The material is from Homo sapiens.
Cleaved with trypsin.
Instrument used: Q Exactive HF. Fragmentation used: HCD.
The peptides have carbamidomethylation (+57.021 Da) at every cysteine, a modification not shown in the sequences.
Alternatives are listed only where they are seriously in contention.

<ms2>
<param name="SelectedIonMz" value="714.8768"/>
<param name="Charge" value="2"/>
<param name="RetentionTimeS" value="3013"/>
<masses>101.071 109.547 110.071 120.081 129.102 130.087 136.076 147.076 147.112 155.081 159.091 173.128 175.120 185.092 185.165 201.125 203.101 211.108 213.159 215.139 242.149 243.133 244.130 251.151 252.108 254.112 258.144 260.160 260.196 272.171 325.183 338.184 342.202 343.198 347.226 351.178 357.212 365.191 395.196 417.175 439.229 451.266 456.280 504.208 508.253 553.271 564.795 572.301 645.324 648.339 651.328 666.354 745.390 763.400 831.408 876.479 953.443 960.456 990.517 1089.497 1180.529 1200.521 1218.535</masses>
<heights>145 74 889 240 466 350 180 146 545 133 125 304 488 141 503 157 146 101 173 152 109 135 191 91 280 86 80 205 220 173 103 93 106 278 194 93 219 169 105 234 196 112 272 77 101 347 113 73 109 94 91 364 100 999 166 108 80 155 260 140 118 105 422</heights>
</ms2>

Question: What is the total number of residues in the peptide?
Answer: Peptide length = 13 residues.

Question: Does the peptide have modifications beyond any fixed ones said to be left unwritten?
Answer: No reportable modification.

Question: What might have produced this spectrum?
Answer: {"TTVHNIPGFDSIK": "almost certain, 99%"}

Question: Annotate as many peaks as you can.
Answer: b7 at 763.400; imm H at 110.071; y1 at 147.112; y1-H2O at 129.102; b6 at 666.354; y1-NH3 at 130.087; b5 at 553.271; y9 at 990.517; imm F at 120.081; internal PGFD at 417.175; y2 at 260.196; b4 at 439.229; y3 at 347.226; internal HNI at 365.191; b2 at 203.101; b2-H2O at 185.092; y8 at 876.479; internal NIP at 325.183; b7-H2O at 745.390; b6-H2O at 648.339; internal VHN at 351.178; internal PGFDS at 504.208
Another precursor seems to contribute: VIEEEWQQVDR [z=2] - y1 at 175.120; b2 at 213.159; b3 at 342.202; y5 at 645.324; y6 at 831.408; y8 at 1089.497; y9 at 1218.535